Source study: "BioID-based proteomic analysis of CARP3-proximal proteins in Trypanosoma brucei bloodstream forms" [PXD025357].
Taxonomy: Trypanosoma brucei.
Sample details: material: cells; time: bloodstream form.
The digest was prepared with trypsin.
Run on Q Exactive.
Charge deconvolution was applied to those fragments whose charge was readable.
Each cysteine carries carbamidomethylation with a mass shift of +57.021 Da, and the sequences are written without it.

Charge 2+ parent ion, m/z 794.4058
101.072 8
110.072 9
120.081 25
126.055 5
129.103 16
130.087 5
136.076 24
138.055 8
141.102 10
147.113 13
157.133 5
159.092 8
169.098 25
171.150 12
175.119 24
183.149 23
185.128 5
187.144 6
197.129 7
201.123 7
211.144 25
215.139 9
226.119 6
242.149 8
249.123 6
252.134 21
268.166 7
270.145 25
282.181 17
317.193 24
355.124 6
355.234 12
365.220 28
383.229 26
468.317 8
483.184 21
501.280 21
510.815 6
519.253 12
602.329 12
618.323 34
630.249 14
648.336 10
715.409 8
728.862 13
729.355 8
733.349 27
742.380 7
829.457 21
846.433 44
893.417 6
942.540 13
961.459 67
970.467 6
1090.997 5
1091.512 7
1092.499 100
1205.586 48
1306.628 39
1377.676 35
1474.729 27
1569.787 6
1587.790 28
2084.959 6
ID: LPATLMDLDVSDAAR (prob. 99%)
Modified residues: none
Elemental formula: C67H114N18O24S
Share of listed intensity explained: 66%
Bond coverage: 12 of 14
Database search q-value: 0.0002
From protein: Leucine-rich repeat protein (LRRP), putative (Tb11.01.4390, Q382S6)
Protein positions: 345-359
Protein's organism: Trypanosoma brucei
Precursor neutral mass: 1586.797 Da
Residues whose order the peaks leave open: S11-D12
Ions assigned: int. PA-CO 141.102 | int. PA 169.098 | y1 175.119 | a2 183.149 | int. TL-CO 187.144 | int. TL-H2O 197.129 | b2 211.144 | int. TL 215.139 | int. PAT-H2O 252.134 | int. PAT 270.145 | b3 282.181 | y3 317.193 | a4 355.234 | b4-H2O 365.220 | b4 383.229 | y5 519.253 | y6 618.323 | y14-H2O^2 728.862 | y14-NH3^2 729.355 | y7 733.349 | b7 742.380 | y8 846.433 | y9 961.459 | y10 1092.499 | y11 1205.586 | y12 1306.628 | y13 1377.676 | y14 1474.729